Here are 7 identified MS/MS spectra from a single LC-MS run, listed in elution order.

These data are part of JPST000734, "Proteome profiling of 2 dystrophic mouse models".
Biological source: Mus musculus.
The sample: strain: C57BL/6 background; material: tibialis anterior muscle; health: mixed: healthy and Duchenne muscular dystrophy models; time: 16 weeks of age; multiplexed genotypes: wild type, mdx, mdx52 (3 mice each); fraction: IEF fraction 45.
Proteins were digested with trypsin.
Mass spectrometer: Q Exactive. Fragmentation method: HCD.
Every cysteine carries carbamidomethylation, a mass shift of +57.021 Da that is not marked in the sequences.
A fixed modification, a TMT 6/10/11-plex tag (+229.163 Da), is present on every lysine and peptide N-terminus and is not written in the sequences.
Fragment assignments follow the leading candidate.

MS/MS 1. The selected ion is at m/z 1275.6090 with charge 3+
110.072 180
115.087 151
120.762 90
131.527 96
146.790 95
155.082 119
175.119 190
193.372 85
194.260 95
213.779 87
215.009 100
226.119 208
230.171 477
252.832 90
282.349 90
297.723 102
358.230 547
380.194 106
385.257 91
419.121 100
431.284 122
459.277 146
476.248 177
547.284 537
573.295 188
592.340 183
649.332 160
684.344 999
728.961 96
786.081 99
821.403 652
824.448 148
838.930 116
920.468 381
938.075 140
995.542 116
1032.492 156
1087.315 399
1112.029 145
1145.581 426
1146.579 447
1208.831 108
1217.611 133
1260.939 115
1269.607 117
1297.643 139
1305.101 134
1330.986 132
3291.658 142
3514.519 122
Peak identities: y1 +R = 175.119; y4 +ATE = 476.248; y5 +A = 547.284; y6 +H = 684.344; y7 +H = 821.403; y8 +V = 920.468; y10 +PQ = 1145.581; y10^2 = 573.295; b1 +Q = 358.230; b2 +T = 459.277; b9^2 = 649.332; b13^2 = 838.930; b16^2 +EEE = 1032.492; b5-NH3 = 824.448; a2 = 431.284; precursor-NH3^3 = 1269.607; internal-PG = 155.082; internal-PQ = 226.119; internal-PGPQ = 380.194; H immonium = 110.072; whole tag = 230.171; y10 isotope = 1146.579
First choice: QTPERPTEEPGPQEEEGETAGEAPQVHHAATER isolated at M+1
Confidence: 90%
Alternatives: none close
Calculated monoisotopic mass: 3822.7884 Da
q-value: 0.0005
From protein: Spectrin beta chain, erythrocytic (Sptb, P15508)
Species: Mus musculus
Observed mass: 3823.805 Da (M+1 peak)

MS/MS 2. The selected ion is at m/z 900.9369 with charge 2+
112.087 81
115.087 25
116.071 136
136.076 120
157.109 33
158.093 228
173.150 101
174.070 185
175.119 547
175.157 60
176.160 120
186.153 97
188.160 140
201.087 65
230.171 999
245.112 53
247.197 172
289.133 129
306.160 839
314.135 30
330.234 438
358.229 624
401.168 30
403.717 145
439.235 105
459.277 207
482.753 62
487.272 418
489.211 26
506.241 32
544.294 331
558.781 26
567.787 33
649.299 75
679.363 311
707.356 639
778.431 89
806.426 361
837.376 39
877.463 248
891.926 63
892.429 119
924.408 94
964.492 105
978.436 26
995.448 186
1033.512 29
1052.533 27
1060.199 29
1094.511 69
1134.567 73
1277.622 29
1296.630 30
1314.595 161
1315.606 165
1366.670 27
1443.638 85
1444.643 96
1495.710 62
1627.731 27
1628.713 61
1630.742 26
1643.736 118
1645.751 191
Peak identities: y1 +R = 175.119; y2 +M = 306.160; y4 +AE = 506.241; y5 +E[Methyl] = 649.299; y7 +ST = 837.376; y8 +S = 924.408; y9 +A = 995.448; y10 +V = 1094.511; y12 +GY = 1314.595; y13 +E = 1443.638; b1 +Q = 358.229; b2 +E = 487.272; b3 +G = 544.294; b4 +Y = 707.356; b5 +V = 806.426; b6 +A = 877.463; b7 +S = 964.492; b11 = 1366.670; b12 +E = 1495.710; y1-H2O = 157.109; y1-NH3 = 158.093; y2-NH3 = 289.133; y4-NH3 = 489.211; b8-H2O = 1033.512; b9-H2O = 1134.567; b10-H2O = 1277.622; a1 = 330.234; a2 = 459.277; a4 = 679.363; a5 = 778.431; precursor-H2O^2 = 891.926; precursor-NH3^2 = 892.429; internal-AE = 201.087; internal-TE[Methyl] = 245.112; R-NH3 immonium = 112.087; Y immonium = 136.076; whole tag = 230.171; y12 isotope = 1315.606; y13 isotope = 1444.643
First choice: QEGYVASSTE[Methyl]AEMR
Confidence: 90%
Alternatives: none close
Calculated monoisotopic mass: 1799.8563 Da
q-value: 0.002
From protein: Titin (Ttn, A2ASS6)
Species: Mus musculus
Observed mass: 1799.859 Da

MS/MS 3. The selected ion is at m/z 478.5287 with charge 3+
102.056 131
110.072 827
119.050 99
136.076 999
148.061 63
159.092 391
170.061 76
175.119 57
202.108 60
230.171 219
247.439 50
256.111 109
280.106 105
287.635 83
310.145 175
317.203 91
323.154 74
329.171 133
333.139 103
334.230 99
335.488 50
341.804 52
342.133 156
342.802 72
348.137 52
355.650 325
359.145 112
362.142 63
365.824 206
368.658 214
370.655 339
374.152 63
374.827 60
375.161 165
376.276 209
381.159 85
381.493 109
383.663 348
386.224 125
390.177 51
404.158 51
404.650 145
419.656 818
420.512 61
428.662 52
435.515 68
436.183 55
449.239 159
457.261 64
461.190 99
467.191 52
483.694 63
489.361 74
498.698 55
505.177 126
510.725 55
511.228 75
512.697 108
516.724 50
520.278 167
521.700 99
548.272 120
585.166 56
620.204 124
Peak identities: y1 +E = 148.061; b1 +S = 317.203; b3 +CA = 548.272; b5^2 +HD[Cation:Ca] = 419.656; b6^2 +W = 512.697; a2 = 449.239; a3 = 520.278; E immonium = 102.056; H immonium = 110.072; Y immonium = 136.076; W immonium = 159.092; whole tag = 230.171
First choice: SCAHDWVYE, carrying a calcium ion in place of two protons (+37.947 Da) at an undetermined site
Confidence: 90%
Alternatives: none close
Observed mass: 1432.564 Da

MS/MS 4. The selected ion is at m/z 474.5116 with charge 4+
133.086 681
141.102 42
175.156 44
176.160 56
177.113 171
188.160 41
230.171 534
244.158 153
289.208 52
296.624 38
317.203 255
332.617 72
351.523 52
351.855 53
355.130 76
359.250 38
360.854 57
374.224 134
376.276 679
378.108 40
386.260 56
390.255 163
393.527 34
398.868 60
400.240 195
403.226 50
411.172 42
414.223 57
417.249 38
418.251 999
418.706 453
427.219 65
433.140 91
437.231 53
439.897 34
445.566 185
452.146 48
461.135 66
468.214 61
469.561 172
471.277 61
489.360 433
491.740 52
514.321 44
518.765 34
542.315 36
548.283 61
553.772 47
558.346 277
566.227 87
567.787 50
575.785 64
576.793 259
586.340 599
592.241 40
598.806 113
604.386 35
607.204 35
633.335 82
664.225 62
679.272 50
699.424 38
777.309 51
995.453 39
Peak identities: y1 +K = 376.276; y2 +I = 489.360; y3 +D = 604.386; y6^2 +E[Cation:Ca]NP = 491.740; y7^2 +L = 548.283; y8^2 +T = 598.806; b1 +S = 317.203; b2 +T = 418.251; b4 +PA = 586.340; b5 +I = 699.424; y1-NH3 = 359.250; b2-H2O = 400.240; a1 = 289.208; a2 = 390.255; a4 = 558.346; whole tag = 230.171
First choice: STPAITLENPDIK and a calcium ion in place of two protons (+37.947 Da), position not fixed by the fragments
Confidence: 90%
Alternatives: none close
From protein: NADH-cytochrome b5 reductase 3 (Cyb5r3, Q9DCN2)
Species: Mus musculus
Observed mass: 1894.017 Da

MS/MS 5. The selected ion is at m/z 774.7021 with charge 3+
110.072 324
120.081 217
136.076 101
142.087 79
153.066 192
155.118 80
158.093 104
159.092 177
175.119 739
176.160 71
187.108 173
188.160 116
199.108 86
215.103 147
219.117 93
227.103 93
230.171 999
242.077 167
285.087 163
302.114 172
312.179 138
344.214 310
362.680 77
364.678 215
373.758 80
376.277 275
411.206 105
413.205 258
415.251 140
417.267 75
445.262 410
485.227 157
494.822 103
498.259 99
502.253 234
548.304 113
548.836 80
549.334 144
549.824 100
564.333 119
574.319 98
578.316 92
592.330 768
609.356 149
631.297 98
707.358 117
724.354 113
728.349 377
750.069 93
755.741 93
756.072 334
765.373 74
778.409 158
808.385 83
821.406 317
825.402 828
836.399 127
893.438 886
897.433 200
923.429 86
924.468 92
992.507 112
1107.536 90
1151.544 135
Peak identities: y1 +R = 175.119; y2 +H = 312.179; y3 +W[Trp->Kynurenin] = 502.253; y4 +E = 631.297; y5 +P = 728.349; y5^2 = 364.678; y6 +P = 825.402; y6^2 = 413.205; y7 +V = 924.468; b1 +N = 344.214; b2 +T = 445.262; b3 +F = 592.330; b4 +W = 778.409; b5 +D = 893.438; b6 +V = 992.507; b7 +D = 1107.536; y1-NH3 = 158.093; y3-NH3 = 485.227; b3-H2O = 574.319; a2 = 417.267; a3 = 564.333; internal-DV-CO = 187.108; internal-PE-CO = 199.108; internal-DV = 215.103; internal-PE = 227.103; internal-WD = 302.114; H immonium = 110.072; F immonium = 120.081; W immonium = 159.092; whole tag = 230.171
First choice: NTFWDVDGSM[Oxidation]VPPEW[Trp->Kynurenin]HR
Confidence: 90%
Alternatives: none close
Calculated monoisotopic mass: 2321.0738 Da
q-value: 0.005
From protein: NADH dehydrogenase [ubiquinone] 1 alpha subcomplex subunit 12 (Ndufa12, Q7TMF3)
Species: Mus musculus
Observed mass: 2321.084 Da

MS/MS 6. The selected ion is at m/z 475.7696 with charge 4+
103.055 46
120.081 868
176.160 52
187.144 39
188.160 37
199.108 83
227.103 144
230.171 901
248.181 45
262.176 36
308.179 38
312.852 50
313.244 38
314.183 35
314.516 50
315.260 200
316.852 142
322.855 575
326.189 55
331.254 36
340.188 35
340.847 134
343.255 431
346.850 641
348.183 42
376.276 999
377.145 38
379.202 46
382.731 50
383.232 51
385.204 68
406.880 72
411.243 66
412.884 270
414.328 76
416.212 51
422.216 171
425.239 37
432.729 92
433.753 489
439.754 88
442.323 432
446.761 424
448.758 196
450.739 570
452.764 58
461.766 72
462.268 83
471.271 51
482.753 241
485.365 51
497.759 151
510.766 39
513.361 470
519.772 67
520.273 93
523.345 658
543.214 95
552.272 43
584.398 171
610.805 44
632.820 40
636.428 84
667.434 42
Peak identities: y1 +K = 376.276; y2 +F = 523.345; y2^2 = 262.176; y3 +L = 636.428; y5^2 +PE[Cation:Ca] = 450.739; b1 +I = 343.255; b2 +V = 442.323; b3 +A = 513.361; b4 +A = 584.398; b5-H2O = 667.434; a1 = 315.260; a2 = 414.328; a3 = 485.365; precursor-H2O^4 = 471.271; F immonium = 120.081; whole tag = 230.171
First choice: IVAATLSDPELFK + a calcium ion in place of two protons (+37.947 Da) (site open)
Confidence: 90%
Alternatives: none close
From protein: Aspartate aminotransferase, cytoplasmic (Got1, P05201)
Species: Mus musculus
Observed mass: 1899.049 Da

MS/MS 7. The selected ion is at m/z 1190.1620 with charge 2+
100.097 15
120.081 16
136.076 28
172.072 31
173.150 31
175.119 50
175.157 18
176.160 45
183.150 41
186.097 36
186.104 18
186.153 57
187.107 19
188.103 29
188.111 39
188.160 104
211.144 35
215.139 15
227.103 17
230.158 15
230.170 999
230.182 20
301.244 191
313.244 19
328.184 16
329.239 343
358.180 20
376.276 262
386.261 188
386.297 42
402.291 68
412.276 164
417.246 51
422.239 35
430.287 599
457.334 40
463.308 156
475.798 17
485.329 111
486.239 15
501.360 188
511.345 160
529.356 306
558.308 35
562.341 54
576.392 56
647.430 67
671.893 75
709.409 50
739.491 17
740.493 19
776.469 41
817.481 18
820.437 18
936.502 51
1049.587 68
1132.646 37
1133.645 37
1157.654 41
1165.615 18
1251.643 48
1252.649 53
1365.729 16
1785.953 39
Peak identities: y1 +K = 376.276; y2 +S = 463.308; y3 +L = 576.392; y4 +A = 647.430; y5 +E = 776.469; y6 +C = 936.502; y7 +L = 1049.587; y9 +SD = 1251.643; b1 +V = 329.239; b2 +T = 430.287; b3 +V = 529.356; b5 +PL = 739.491; y15-CH4SO = 1785.953; b2-H2O = 412.276; b3-H2O = 511.345; a1 = 301.244; a2 = 402.291; a3 = 501.360; precursor-CH4SO^2 = 1157.654; internal-PL-CO = 183.150; internal-PL = 211.144; internal-PLM[Oxidation] = 358.180; internal-PLM[Oxidation]GA = 486.239; whole tag = 230.170; b5 isotope = 740.493; y9 isotope = 1252.649
First choice: VTVPLM[Oxidation]GAISDLCEALSK isolated at M+1
Confidence: 99%
Alternatives: none close
Calculated monoisotopic mass: 2377.3003 Da
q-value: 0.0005
From protein: Ubiquitin carboxyl-terminal hydrolase 4 (Usp4, P35123)
Species: Mus musculus
Observed mass: 2378.309 Da (M+1 peak)